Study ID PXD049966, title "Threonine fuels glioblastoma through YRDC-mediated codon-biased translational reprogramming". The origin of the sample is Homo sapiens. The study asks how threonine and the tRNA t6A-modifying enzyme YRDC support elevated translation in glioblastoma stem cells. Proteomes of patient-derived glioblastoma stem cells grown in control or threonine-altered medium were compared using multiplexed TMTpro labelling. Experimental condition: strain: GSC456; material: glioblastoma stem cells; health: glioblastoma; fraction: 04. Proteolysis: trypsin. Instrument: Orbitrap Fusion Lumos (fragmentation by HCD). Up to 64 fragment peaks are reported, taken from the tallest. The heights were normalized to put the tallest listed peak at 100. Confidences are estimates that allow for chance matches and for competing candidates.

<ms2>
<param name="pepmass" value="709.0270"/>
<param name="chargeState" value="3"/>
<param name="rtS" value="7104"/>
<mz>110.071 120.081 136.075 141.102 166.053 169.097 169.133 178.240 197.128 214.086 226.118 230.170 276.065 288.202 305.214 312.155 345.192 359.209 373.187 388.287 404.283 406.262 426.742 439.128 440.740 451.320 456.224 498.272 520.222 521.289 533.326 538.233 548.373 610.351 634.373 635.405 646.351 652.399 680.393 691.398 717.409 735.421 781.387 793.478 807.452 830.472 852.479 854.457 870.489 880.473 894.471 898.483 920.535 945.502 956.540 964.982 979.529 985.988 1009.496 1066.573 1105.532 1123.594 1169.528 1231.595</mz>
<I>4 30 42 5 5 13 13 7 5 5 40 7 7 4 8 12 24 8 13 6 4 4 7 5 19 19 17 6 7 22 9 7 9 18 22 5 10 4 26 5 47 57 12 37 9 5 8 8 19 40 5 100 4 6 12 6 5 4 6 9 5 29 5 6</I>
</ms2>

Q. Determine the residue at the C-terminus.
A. R = arginine.

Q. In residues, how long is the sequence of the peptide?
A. Peptide length = 15 residues.

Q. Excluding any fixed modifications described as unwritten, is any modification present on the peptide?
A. Yes - a TMTpro tag on the N-terminus, carbamidomethylation on C6 and oxidation on M11.

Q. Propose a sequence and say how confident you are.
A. [TMTpro]-VEFLYC[Carbamidomethyl]DLASM[Oxidation]TSIR [99%]

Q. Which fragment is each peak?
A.
- 136.075: imm Y
- 793.478: b4
- 120.081: imm F
- 680.393: b3
- 956.540: b5
- 781.387: y7
- 646.351: y6-CH4SO
- 533.326: b2
- 305.214: cleaved tag
- 1009.496: y9
- 945.502: y9-CH4SO
- 1231.595: b7
- 894.471: y8
- 1105.532: y10-CH4SO
- 830.472: y8-CH4SO
- 1169.528: y10
- 439.128: internal-YC[Carbamidomethyl]D
- 404.283: b1
- 288.202: y2
- 652.399: a3